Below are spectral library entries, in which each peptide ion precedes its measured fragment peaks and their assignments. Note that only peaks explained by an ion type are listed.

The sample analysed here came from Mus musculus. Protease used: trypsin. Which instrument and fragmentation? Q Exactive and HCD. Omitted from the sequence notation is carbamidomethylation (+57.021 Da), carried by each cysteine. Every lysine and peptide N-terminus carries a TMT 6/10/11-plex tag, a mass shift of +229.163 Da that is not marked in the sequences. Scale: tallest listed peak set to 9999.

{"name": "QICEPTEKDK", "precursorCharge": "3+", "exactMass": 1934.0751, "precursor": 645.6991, "ions": [[102.055,486,"imm E"],[230.170,9999,"whole tag"],[330.234,2036,"a(1)"],[358.229,4103,"b(1)"],[376.276,4718,"y(1)"],[424.784,750,"y(3)²⁺"],[443.317,872,"a(2)"],[471.314,1028,"b(2)"],[491.304,652,"y(2)"],[588.355,2509,"y(6)²⁺"],[603.349,310,"a(3)"],[631.343,1184,"b(3)"],[643.869,238,"y(7)-H2O²⁺"],[732.391,724,"a(4)"],[760.387,1813,"b(4)"],[780.410,330,"b(9)²⁺"],[789.432,1219,"y(9)²⁺"],[800.437,274,"PTEKD internal"],[1175.697,314,"y(6)"]]}
Confidence: firm, 99%

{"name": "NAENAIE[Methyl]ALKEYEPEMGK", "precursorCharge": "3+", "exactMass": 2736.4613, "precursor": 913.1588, "ions": [[199.108,435,"EP-CO internal"],[227.103,1238,"EP internal"],[230.171,9999,"whole tag"],[316.218,668,"a(1)"],[344.214,2888,"b(1)"],[376.276,2059,"y(1)"],[387.256,845,"a(2)"],[415.251,1472,"b(2)"],[433.298,1964,"y(2)"],[516.299,505,"a(3)"],[544.294,1589,"b(3)"],[564.339,1937,"y(3)"],[658.337,2201,"b(4)"],[701.381,559,"a(5)"],[729.374,2607,"b(5)"],[763.952,843,"b(10)²⁺"],[790.434,4553,"y(5)"],[828.471,897,"b(11)²⁺"],[828.974,1637,"b(11)²⁺ M+1"],[842.458,1734,"b(6)"],[901.465,467,"y(6)-H2O"],[910.005,604,"b(12)²⁺"],[919.479,652,"y(6)"],[974.532,681,"b(13)²⁺"],[985.517,1037,"b(7)"],[1056.555,784,"b(8)"],[1082.538,699,"y(7)"],[1169.633,429,"b(9)"],[1211.583,385,"y(8)"],[1212.593,428,"y(8) M+1"]]}
Confidence: good, 90%

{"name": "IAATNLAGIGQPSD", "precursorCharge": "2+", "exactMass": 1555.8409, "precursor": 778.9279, "ions": [[101.071,252,"imm Q"],[134.045,224,"y(1)"],[143.118,1249,"GI-CO internal"],[157.097,2685,"PS-CO internal"],[167.082,151,"PS-H2O internal"],[171.113,774,"GI internal"],[185.092,5366,"PS internal"],[186.087,522,"GQ internal"],[203.066,326,"y(2)-H2O"],[221.077,3637,"y(2)"],[228.135,182,"NL internal"],[230.170,2844,"whole tag"],[242.150,191,"LAG internal"],[299.171,267,"NLA internal"],[300.119,785,"y(3)-H2O"],[315.259,666,"a(1)"],[318.129,9999,"y(3)"],[343.254,1249,"b(1)"],[386.295,177,"a(2)"],[414.291,1244,"b(2)"],[428.178,338,"y(4)-H2O"],[485.328,1420,"b(3)"],[568.365,303,"b(4)-H2O"],[586.376,755,"b(4)"],[672.424,270,"a(5)"],[682.409,530,"b(5)-H2O"],[700.419,4343,"b(5)"],[785.509,315,"a(6)"],[813.504,1221,"b(6)"],[884.540,929,"b(7)"],[941.561,2138,"b(8)"],[1054.643,175,"b(9)"]]}
Confidence: firm, 99%

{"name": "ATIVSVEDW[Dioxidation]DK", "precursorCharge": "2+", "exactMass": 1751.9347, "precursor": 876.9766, "ions": [[230.171,9999,"whole tag"],[273.213,1885,"a(1)"],[301.208,3603,"b(1)"],[374.260,1033,"a(2)"],[376.276,6708,"y(1)"],[384.246,1151,"b(2)-H2O"],[402.256,5688,"b(2)"],[487.345,1285,"a(3)"],[491.304,529,"y(2)"],[497.329,843,"b(3)-H2O"],[515.340,4123,"b(3)"],[586.414,404,"a(4)"],[614.409,2325,"b(4)"],[683.430,1009,"b(5)-H2O"],[692.346,1476,"y(3)-NH3"],[701.440,1416,"b(5)"],[709.373,1824,"y(3)"],[782.497,408,"b(6)-H2O"],[800.507,386,"b(6)"],[824.401,343,"y(4)"],[868.468,306,"p-NH3²⁺"],[935.426,181,"y(5)-H2O"],[953.442,724,"y(5)"],[1044.579,575,"b(8)"],[1052.507,325,"y(6)"],[1121.536,160,"y(7)-H2O"],[1139.545,925,"y(7)"],[1140.549,976,"y(7) M+1"],[1238.611,753,"y(8)"],[1377.669,366,"b(10)"],[1452.735,188,"y(10)"]]}
Confidence: good, 90%